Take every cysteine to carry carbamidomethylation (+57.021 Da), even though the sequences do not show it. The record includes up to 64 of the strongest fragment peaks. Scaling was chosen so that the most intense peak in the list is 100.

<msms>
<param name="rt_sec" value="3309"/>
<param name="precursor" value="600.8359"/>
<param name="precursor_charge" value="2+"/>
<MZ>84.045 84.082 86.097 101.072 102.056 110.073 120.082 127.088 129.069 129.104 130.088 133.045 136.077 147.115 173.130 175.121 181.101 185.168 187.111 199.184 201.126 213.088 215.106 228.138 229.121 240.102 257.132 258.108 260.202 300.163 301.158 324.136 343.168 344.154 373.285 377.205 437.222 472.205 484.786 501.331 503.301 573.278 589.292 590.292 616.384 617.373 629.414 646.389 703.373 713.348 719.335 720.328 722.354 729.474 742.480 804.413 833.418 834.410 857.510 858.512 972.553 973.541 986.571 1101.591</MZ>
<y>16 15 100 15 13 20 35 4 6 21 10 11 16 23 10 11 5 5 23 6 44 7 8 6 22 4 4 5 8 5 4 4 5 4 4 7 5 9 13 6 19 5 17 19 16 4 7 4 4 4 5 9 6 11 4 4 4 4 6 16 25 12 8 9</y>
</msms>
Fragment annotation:
| m/z | ion |
|---|---|
| 147.115 | y1 +K |
| 260.202 | y2 +L |
| 373.285 | y3 +L |
| 501.331 | y4 +Q |
| 629.414 | y5 +Q |
| 742.480 | y6 +I |
| 857.510 | y7 +D |
| 972.553 | y8 +D |
| 1101.591 | y9 +E |
| 229.121 | b2 +VE |
| 344.154 | b3 +D |
| 129.104 | y1-H2O |
| 130.088 | y1-NH3 |
| 201.126 | a2 |
| 84.045 | immonium E-H2O |
| 84.082 | immonium K-NH3 |
| 86.097 | immonium L/I |
| 101.072 | immonium Q |
| 102.056 | immonium E |
Suggested sequence: VEDDIQQLLK (prob. 99%)
Modifications: none; Formula: C52H89N13O19; Calculated monoisotopic mass: 1199.6398 Da; Share of listed intensity explained: 46%; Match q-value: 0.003; Protein: 26S proteasome regulatory subunit 7 (PSMC2, P35998); Position in protein: 48-57; Species: Homo sapiens; Neutral mass: 1199.657 Da; Specificity: one end was not made by the enzyme

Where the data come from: Source organism: Homo sapiens. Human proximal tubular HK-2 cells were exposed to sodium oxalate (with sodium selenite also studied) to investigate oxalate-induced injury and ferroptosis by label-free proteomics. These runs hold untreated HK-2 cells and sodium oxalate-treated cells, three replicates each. Sample conditions: strain: HK-2; material: cells. The peptides result from digestion with trypsin. Instrument: Q Exactive; fragmentation: HCD.